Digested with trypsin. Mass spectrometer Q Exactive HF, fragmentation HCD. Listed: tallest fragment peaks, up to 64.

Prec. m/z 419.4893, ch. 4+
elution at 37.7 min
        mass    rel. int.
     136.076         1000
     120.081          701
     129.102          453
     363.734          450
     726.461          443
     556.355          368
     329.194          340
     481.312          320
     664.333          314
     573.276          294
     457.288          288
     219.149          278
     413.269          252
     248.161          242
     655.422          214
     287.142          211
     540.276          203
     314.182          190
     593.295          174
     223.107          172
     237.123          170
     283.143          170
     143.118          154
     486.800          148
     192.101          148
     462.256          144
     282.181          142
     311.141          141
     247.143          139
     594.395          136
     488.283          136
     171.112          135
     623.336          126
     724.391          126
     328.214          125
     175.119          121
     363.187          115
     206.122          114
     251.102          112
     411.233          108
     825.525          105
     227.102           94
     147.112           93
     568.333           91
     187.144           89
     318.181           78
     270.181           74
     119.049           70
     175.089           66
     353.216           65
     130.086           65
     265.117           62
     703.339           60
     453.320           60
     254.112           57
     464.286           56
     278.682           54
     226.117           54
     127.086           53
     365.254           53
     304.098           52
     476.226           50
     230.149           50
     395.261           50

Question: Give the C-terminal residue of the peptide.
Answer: Arginine, symbol R.

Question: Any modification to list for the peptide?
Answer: None to report.

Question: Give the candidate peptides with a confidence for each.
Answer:
  GKGAPEYFVAVVKPGR (99%)

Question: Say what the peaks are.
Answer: immonium F at 120.081 | immonium Y at 136.076 | internal VA-CO at 143.118 | internal VA at 171.112 | y1 at 175.119 | b5++ at 206.122 | y6+++ at 219.149 | b3-NH3 at 226.117 | internal PE at 227.102 | internal FV at 247.143 | internal VAV at 270.181 | y5++ at 278.682 | internal YF-CO at 283.143 | internal YF at 311.141 | b4 at 314.182 | internal FVA at 318.181 | y6++ at 328.214 | y3 at 329.194 | y7++ at 363.734 | b5 at 411.233 | y8++ at 413.269 | y4 at 457.288 | y9++ at 486.800 | b6 at 540.276 | y5 at 556.355 | y10++ at 568.333 | y6 at 655.422 | b7 at 703.339 | y7 at 726.461 | y8 at 825.525

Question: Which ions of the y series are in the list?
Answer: y1, y3, y4, y5, y6, y7, y8, y9 and y10.

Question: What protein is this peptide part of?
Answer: Large ribosomal subunit protein uL16 (rplP, A0ABY0UQY8, Maribacter dokdonensis), residues 87 to 102; it is shared, with other genes numbering 1.